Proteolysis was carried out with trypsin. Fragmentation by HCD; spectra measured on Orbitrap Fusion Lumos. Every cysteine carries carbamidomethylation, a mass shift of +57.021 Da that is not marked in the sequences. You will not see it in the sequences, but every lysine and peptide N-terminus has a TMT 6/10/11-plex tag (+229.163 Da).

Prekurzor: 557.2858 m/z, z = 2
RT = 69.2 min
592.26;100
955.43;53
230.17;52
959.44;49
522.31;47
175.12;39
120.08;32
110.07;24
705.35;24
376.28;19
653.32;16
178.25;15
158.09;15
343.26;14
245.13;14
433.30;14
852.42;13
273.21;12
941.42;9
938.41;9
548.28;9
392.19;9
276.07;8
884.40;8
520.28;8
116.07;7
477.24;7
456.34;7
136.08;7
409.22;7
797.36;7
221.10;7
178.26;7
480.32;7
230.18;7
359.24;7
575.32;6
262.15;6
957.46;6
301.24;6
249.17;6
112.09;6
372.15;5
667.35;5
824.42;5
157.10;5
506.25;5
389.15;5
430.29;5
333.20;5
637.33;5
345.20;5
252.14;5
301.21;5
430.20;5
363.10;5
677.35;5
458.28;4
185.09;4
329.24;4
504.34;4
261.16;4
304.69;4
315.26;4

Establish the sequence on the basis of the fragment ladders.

A neutral mass of 1112.557 Da follows from the precursor at m/z 557.2858 with charge 2+.

Take water plus a proton (19.018) as the start and read the y series from the C-terminus:
y1 175.12: +156.10 = R
y2 262.15: +87.03 = S
y3 409.22: +147.07 = F
y4 522.31: +113.09 = L/I
y5 637.33: +115.02 = D
y6 797.36: +160.03 = C(+57.02)
Last y ion to whole peptide (MH+): 316.20 = S with the terminal +229.16

The b-ion series, read from the N-terminus, with a start of 1.007 (one proton):
b2 477.24: +476.23 = tentatively C(+57.02) + S, after taking off the terminal +229.16, order unknown
b3 592.26: +115.02 = D
b4 705.35: +113.09 = L/I
b5 852.42: +147.07 = F
Gap from the last b ion to MH+ - H2O: 243.13 = tentatively R + S, order unknown

Match = SCDIFSR, mass (calc.) = 1112.549 Da. The ladders do not distinguish L from I.

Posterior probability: 0.99
Peak annotations: 112.09 [imm(R-NH3)], 120.08 [imm(F)], 158.09 [y1-NH3], 175.12 [y1], 230.17 [intact tag], 245.13 [y2-NH3], 261.16 [internal IF], 262.15 [y2], 276.07 [internal CD], 389.15 [internal CDI], 392.19 [y3-NH3], 409.22 [y3], 477.24 [b2], 522.31 [y4], 548.28 [precursor-H2O++], 592.26 [b3], 637.33 [y5], 677.35 [a4], 705.35 [b4], 797.36 [y6], 824.42 [a5], 852.42 [b5]